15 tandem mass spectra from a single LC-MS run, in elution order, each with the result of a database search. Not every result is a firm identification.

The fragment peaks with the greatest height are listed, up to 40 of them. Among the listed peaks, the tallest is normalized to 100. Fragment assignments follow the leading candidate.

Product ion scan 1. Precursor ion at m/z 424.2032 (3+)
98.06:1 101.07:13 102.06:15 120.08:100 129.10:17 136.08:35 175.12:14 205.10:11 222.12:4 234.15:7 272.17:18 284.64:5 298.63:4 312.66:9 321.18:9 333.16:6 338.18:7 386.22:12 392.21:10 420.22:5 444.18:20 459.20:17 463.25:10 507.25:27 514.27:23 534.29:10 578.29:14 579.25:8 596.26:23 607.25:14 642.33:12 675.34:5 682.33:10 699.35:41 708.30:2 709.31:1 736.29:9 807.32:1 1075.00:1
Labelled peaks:
175.12 y1 +R
420.22 y4 +ASS
507.25 y5 +S
578.29 y6 +A
675.34 y7 +P
338.18 y7++
459.20 b3 +[+42.0106]-MER
596.26 b4 +H
298.63 b4++
102.06 immonium E
Match: [+42.0106]-MERHPASASSR
Match probability: 0.99
Competing matches: none found
Calculated monoisotopic mass: 1269.5884 Da
Precursor mass error: -0.5 ppm
Matched intensity: 24%
Precursor neutral mass: 1269.588 Da
Residues the ladder does not order: M1-R3, A8-S10
Probably co-isolated: FGQQNPR [z=2] - b2 205.10, y2 272.17, b3 333.16, y3 386.22, y4 514.27, y5 642.33, y6 699.35

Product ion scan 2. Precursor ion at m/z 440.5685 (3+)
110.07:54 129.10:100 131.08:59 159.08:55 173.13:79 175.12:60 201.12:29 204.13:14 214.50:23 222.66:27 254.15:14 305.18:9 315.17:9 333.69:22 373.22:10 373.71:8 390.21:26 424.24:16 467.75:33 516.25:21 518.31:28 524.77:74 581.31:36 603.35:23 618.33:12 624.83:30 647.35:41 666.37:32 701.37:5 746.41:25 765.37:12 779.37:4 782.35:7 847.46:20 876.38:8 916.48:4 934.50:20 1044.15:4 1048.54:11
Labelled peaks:
175.12 y1 +R
390.21 y3 +TN
518.31 y4 +K
647.35 y5 +E
746.41 y6 +V
373.71 y6++
847.46 y7 +T
934.50 y8 +S
467.75 y8++
1048.54 y9 +N
524.77 y9++
581.31 y10++ +L
624.83 y11++ +S
159.08 b2 +AS
916.48 y8-H2O
254.15 b3-H2O
131.08 a2
173.13 internal SL-CO
201.12 internal SL
315.17 internal SLN
Match: ASLNSTVEKTNR
Match probability: 0.99
Competing matches: none found
Calculated monoisotopic mass: 1318.6841 Da
Precursor mass error: -0.3 ppm
Matched intensity: 62%
Precursor neutral mass: 1318.684 Da
Residues the ladder does not order: T10-N11

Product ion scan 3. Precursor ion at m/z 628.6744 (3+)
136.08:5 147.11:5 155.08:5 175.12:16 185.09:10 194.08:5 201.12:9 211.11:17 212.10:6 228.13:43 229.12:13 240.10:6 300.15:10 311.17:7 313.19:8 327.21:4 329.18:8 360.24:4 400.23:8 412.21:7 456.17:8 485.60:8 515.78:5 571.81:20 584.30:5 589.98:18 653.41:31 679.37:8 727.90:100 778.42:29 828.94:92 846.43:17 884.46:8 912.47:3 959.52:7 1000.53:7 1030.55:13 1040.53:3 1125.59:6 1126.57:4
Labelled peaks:
175.12 y1 +R
400.23 y3 +PQ
571.81 y10++
679.37 y12++ +SK
727.90 y13++ +P
778.42 y14++ +T
828.94 y15++ +T
228.13 b2 +VQ
329.18 b3 +T
884.46 y16-NH3++
211.11 b2-NH3
311.17 b3-H2O
155.08 internal PG
185.09 internal PS
212.10 internal PGG
300.15 internal TTP
313.19 internal PSK
Match: VQTTPSKPGGDRFIPQR
Match probability: 0.90
Competing matches: none found
Calculated monoisotopic mass: 1883.0013 Da
Precursor mass error: +0.0 ppm
Matched intensity: 67%
Precursor neutral mass: 1883.001 Da
Residues the ladder does not order: V1-Q2, S6-K7, P8-I14, P15-Q16

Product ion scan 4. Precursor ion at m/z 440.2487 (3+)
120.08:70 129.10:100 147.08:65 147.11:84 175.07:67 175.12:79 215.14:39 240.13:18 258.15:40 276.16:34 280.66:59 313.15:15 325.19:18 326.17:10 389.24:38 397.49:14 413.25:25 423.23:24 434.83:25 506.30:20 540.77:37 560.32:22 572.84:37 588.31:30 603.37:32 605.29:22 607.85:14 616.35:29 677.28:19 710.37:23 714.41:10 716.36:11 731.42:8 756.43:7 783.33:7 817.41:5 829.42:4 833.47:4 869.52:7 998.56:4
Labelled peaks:
147.11 y1 +K
276.16 y2 +E
389.24 y3 +L
603.37 y5 +TL
731.42 y6 +Q
572.84 y10++
616.35 y11++ +S
175.07 b2 +SS
588.31 b6
716.36 b7 +Q
817.41 b8 +T
129.10 y1-H2O
258.15 y2-H2O
714.41 y6-NH3
607.85 y11-NH3++
147.08 a2
560.32 a6
215.14 internal TL
Match: SSSRGIQTLLEK
Match probability: 0.99
Competing matches: none found
Calculated monoisotopic mass: 1317.7252 Da
Precursor mass error: -0.7 ppm
Matched intensity: 57%
Precursor neutral mass: 1317.724 Da
Residues the ladder does not order: S3-I6

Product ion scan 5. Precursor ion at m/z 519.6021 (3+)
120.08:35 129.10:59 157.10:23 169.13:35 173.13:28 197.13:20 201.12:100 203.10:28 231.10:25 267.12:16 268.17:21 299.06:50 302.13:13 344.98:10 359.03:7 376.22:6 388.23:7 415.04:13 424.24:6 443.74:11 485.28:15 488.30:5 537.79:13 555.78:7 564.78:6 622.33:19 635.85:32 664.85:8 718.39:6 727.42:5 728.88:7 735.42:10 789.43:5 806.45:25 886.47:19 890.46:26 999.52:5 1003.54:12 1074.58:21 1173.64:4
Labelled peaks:
376.22 y3 +TQK
727.42 y6 +HTL
999.52 y9 +NGT
564.78 y10++ +E
664.85 y12++ +SL
129.10 y1-H2O
555.78 y10-H2O++
201.12 a2
Match: DLSLENGTHTLTQK
Match probability: 0.90
Competing matches: none found
Calculated monoisotopic mass: 1555.7842 Da
Precursor mass error: +0.2 ppm
Matched intensity: 26%
Precursor neutral mass: 1555.784 Da
Residues the ladder does not order: D1-L2, S3-L4, N6-T8, H9-L11, T12-K14
Probably co-isolated: TEALTQAFR [z=2] - b2 231.10, b3 302.13, y5 622.33, y6 735.42, y7 806.45

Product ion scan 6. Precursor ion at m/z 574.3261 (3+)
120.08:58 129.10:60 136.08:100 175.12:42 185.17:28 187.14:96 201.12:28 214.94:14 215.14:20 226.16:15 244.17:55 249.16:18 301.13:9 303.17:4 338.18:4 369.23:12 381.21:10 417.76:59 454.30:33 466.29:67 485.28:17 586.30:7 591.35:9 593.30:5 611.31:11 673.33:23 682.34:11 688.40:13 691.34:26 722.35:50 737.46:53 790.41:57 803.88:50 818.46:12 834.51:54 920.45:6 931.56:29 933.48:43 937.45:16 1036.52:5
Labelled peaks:
244.17 y2 +PK
454.30 y4 +PL
737.46 y7 +PSV
369.23 y7++
834.51 y8 +P
417.76 y8++
931.56 y9 +P
466.29 y9++
691.34 b7
790.41 b8 +V
129.10 y1-H2O
226.16 y2-H2O
120.08 b3-H2O++
586.30 b6-H2O
673.33 b7-H2O
381.21 internal SVPP
591.35 internal PPSVPL
136.08 immonium Y
Match: KAGPYSSVPPPSVPLPK
Match probability: 0.90
Competing matches: none found
Calculated monoisotopic mass: 1719.9560 Da
Precursor mass error: +0.3 ppm
Matched intensity: 59%
Precursor neutral mass: 1719.956 Da
Residues the ladder does not order: K1-S7, P11-V13, P14-L15, P16-K17

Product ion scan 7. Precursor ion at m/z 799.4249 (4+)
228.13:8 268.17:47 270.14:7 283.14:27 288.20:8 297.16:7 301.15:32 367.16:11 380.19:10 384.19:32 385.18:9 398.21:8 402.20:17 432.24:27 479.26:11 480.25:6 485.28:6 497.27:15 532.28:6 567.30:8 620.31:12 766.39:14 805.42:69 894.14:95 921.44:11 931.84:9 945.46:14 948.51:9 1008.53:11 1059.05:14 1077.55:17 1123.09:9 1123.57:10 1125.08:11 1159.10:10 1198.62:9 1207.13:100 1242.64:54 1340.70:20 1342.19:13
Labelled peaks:
432.24 y4
620.31 y6 +GM
1008.53 y18++
1059.05 y19++ +T
1123.09 y20++ +Q
1207.13 y22++ +PA
1242.64 y23++ +A
1340.70 y25++ +PV
894.14 y25+++
931.84 y26+++ +L
301.15 b3 +NSV
402.20 b4 +T
805.42 b16++
1198.62 y22-NH3++
283.14 b3-H2O
384.19 b4-H2O
385.18 b4-NH3
497.27 b5-H2O
268.17 internal PVA
297.16 internal PAQ
398.21 internal PAQT
Match: NSVTLPVAPAQTSSQKRPLELEVEGMPSTK
Match probability: 0.90
Competing matches: none found
Calculated monoisotopic mass: 3193.6653 Da
Precursor mass error: +1.6 ppm
Matched intensity: 77%
Precursor neutral mass: 3193.670 Da
Residues the ladder does not order: N1-V3, P6-V7, P9-A10, S13-K16, R17-E24, G25-M26, P27-K30

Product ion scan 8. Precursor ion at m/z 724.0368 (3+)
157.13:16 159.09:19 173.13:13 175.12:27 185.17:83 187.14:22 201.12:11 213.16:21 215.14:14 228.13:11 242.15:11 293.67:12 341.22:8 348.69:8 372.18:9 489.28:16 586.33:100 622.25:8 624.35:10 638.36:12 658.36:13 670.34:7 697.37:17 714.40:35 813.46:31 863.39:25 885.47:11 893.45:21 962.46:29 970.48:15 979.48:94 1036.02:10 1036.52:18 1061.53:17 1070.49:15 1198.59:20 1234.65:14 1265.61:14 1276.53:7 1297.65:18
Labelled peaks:
624.35 y5
1070.49 y9
1198.59 y10 +K
1297.65 y11 +V
893.45 y16++
979.48 y18++ +GD
1036.02 y19++ +I
213.16 b2 +VI
970.48 y18-H2O++
185.17 a2
1036.52 y19++ isotope
Match: VIGDGNFAVVKECVDRYTGK
Match probability: 0.90
Competing matches: none found
Calculated monoisotopic mass: 2169.0888 Da
Precursor mass error: -0.1 ppm
Matched intensity: 38%
Precursor neutral mass: 2169.089 Da
Residues the ladder does not order: G3-D4, G5-V9, E12-D15, R16-K20

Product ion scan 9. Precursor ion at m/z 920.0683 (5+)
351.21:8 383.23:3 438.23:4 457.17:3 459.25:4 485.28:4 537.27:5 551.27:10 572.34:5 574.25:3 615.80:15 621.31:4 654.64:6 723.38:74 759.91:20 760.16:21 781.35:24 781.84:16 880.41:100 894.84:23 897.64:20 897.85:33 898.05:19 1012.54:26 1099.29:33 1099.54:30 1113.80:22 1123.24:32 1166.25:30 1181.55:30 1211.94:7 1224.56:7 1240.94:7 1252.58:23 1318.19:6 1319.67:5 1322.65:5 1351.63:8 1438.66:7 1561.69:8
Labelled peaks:
351.21 y3 +FGK
537.27 y4 +W
1318.19 y22++
1012.54 y25+++ +FPR
723.38 b7
551.27 b11++
615.80 b12++ +E
1561.69 b15 +SED
781.35 b15++
654.64 b18+++ +FPR
Match: IPPRGSDGPSHESEDFPRPLVTLPGRQPQQRPWWTGWFGK
Match probability: 0.60
Competing matches: another sequence or form, probability 0.40
Precursor neutral mass: 4595.305 Da

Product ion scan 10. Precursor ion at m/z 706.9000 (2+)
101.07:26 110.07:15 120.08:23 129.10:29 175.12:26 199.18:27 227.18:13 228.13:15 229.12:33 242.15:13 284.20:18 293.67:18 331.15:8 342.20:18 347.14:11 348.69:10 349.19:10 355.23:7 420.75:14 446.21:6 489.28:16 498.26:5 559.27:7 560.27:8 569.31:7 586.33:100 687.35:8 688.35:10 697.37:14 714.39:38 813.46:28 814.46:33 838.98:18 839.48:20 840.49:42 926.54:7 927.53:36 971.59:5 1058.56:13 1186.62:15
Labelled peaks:
175.12 y1 +R
840.49 y8
420.75 y8++
927.53 y9 +S
1058.56 y10 +M
1186.62 y12 +GA
227.18 b2 +LL
284.20 b3 +G
355.23 b4 +A
199.18 a2
242.15 internal LGA
347.14 internal GAMS
Match: LLGAMSPPSLGTLR
Match probability: 0.90
Competing matches: none found
Calculated monoisotopic mass: 1411.7857 Da
Precursor mass error: -0.2 ppm
Matched intensity: 31%
Precursor neutral mass: 1411.785 Da
Residues the ladder does not order: P7-L13

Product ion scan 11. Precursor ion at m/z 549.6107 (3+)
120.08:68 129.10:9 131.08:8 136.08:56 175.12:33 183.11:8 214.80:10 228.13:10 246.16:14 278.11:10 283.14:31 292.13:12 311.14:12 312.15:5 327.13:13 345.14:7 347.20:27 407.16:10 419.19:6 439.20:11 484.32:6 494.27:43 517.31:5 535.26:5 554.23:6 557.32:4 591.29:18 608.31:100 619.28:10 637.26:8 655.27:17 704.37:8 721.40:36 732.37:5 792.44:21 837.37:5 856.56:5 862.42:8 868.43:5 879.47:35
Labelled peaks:
175.12 y1 +R
246.16 y2 +A
347.20 y3 +T
494.27 y4 +F
608.31 y5 +N
721.40 y6 +L
792.44 y7 +A
879.47 y8 +S
311.14 b2 +FY
439.20 b3 +Q
554.23 b4 +D
655.27 b5 +T
591.29 y5-NH3
704.37 y6-NH3
637.26 b5-H2O
837.37 b7-H2O
283.14 a2
228.13 internal LN
292.13 internal YQ
327.13 internal QDT-H2O
345.14 internal QDT
407.16 internal YQD
120.08 immonium F
136.08 immonium Y
Match: FYQDTISALNFTAR
Match probability: 0.99
Competing matches: none found
Calculated monoisotopic mass: 1645.8100 Da
Precursor mass error: +0.2 ppm
Matched intensity: 84%
Precursor neutral mass: 1645.810 Da
Residues the ladder does not order: F1-Y2

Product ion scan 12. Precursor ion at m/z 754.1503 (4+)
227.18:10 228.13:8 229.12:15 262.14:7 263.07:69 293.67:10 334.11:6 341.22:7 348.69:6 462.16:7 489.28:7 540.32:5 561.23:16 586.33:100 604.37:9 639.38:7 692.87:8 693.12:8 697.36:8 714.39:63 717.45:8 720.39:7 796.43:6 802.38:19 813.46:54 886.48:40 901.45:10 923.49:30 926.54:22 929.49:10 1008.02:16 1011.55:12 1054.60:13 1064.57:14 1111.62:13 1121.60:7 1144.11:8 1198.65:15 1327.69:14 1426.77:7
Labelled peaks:
262.14 y2 +DK
604.37 y5 +TLK
717.45 y6 +L
1144.11 y20++
886.48 y24+++
229.12 b2 +DL
Match: DLQGLTVEHAIDSFREGETVVLTLKDK
Match probability: 0.60
Competing matches: another sequence or form, probability 0.40
Precursor neutral mass: 3012.572 Da

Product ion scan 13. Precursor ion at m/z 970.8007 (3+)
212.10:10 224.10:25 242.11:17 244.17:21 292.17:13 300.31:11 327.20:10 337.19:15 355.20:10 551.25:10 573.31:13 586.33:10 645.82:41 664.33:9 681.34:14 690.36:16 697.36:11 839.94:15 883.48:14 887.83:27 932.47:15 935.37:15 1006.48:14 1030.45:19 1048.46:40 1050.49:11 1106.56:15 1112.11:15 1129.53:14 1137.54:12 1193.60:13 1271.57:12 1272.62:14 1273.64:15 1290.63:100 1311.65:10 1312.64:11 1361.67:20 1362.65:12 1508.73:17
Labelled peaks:
551.25 y5
664.33 y6 +L
1106.56 y11
1290.63 y13 +PS
645.82 y13++
1361.67 y14 +A
681.34 y14++
1508.73 y15 +F
1048.46 b11
1272.62 y13-H2O
1030.45 b11-H2O
1271.57 b14-H2O
224.10 internal PGS-H2O
242.11 internal PGS
355.20 internal LPGS
573.31 internal PGSIFA
Match: EAGCSSETGLLPGSIFAPSGANSLLDMASK
Match probability: 0.90
Competing matches: none found
Calculated monoisotopic mass: 2909.3787 Da
Precursor mass error: +0.5 ppm
Matched intensity: 53%
Precursor neutral mass: 2909.380 Da
Residues the ladder does not order: E1-L11, P12-I15, P18-S19, G20-L24, D26-K30

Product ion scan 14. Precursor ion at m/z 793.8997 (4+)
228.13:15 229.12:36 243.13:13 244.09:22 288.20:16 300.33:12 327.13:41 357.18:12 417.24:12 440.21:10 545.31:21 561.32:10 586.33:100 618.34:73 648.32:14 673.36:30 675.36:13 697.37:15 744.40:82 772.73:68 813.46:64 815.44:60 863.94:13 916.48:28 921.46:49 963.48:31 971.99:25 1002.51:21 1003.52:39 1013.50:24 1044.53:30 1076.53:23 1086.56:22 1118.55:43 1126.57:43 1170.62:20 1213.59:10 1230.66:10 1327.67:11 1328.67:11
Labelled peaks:
561.32 y5
618.34 y6 +G
1170.62 y11
1126.57 y21++
648.32 b6
Match: GYWAGLDASAQTTSHELTIPNDLIGCIIGR
Match probability: 0.60
Competing matches: another sequence or form, probability 0.40
Precursor neutral mass: 3171.570 Da

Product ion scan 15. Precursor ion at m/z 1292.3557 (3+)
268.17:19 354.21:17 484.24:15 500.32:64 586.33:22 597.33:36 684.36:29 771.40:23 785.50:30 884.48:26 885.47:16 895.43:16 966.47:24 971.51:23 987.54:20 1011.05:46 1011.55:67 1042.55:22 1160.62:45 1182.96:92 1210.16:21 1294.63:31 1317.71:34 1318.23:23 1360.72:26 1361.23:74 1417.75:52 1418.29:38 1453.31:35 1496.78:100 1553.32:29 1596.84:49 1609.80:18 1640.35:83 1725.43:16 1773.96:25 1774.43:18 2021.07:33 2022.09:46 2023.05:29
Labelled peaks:
500.32 y4
785.50 y7 +ALT
987.54 y9 +SD
2021.07 y18
1011.05 y18++
1360.72 y25++
484.24 b5
597.33 b6 +L
684.36 b7 +S
771.40 b8 +S
884.48 b9 +L
971.51 b10 +S
1042.55 b11 +A
268.17 internal PGL
354.21 internal PQK
1011.55 y18++ isotope
2022.09 y18 isotope
Match: LTDPGLSSLSALSSQVANLPNTVQHMLLSDALTPQKK
Match probability: 0.90
Competing matches: none found
Calculated monoisotopic mass: 3874.0510 Da
Precursor mass error: -1.5 ppm
Matched intensity: 38%
Precursor neutral mass: 3874.045 Da
Residues the ladder does not order: L1-G5, S13-L19, P20-L28, S29-D30, A31-T33, P34-K37

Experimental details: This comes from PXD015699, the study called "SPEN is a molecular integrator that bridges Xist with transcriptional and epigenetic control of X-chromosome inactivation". Species: Mus musculus. Recorded for this sample: material: nuclear extract; extract: GFP-trap immunoprecipitate. Digestion enzyme: trypsin. Instrument: Q Exactive HF-X (fragmentation by HCD).